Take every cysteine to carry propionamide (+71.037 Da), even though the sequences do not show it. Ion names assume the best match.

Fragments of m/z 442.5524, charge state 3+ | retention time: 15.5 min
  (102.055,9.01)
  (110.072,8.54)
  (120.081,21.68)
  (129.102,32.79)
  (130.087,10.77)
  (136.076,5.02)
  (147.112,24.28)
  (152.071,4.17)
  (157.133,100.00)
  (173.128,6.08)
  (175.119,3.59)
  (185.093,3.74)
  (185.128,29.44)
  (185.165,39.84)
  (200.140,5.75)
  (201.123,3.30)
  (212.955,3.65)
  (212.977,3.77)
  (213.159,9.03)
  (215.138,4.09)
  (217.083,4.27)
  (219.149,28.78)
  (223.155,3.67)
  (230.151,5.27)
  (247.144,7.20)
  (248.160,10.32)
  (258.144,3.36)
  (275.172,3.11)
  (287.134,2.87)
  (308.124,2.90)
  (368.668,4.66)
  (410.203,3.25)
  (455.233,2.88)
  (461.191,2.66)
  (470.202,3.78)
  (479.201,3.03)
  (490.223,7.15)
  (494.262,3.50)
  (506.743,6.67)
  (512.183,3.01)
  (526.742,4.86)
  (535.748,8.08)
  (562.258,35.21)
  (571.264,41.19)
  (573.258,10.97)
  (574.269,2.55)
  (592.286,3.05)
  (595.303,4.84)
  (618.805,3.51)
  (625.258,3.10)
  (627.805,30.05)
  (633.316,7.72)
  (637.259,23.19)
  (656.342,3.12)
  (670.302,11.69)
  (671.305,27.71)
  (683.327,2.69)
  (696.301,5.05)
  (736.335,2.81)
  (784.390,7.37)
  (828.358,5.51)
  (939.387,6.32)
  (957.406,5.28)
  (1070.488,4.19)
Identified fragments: 147.112: y1 +K | 248.160: y2 +T | 1070.488: y9 | 535.748: y9(2+) | 571.264: y10(2+) +A | 627.805: y11(2+) +I | 185.128: b2 +AI | 129.102: y1-H2O | 130.087: y1-NH3 | 230.151: y2-H2O | 526.742: y9-H2O(2+) | 562.258: y10-H2O(2+) | 618.805: y11-H2O(2+) | 157.133: a2 | 173.128: VT-CO internal | 201.123: VT internal | 102.055: E immonium
Peptide call: AIAVTAQEM(ox)M(ox)TK, highly likely, 90%
PTMs: oxidation on M9 and oxidation on M10
Chemical formula: C54H96N14O20S2
Calculated mass: 1324.6367 Da
Bond coverage: 5 of 11
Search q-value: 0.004
Source protein: Talin 2 (TLN2, F1MQI1)
Measured neutral mass: 1324.635 Da

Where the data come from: The origin of the sample is Bos taurus. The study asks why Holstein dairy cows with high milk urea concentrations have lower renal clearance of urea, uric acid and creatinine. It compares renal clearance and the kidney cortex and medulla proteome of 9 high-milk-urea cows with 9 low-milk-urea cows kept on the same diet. Experimental condition: strain: German Holstein; material: kidney cortex and medulla; medium: total mixed ration, 15% crude protein. The proteins had been digested by trypsin. MS/MS acquired on Q Exactive HF.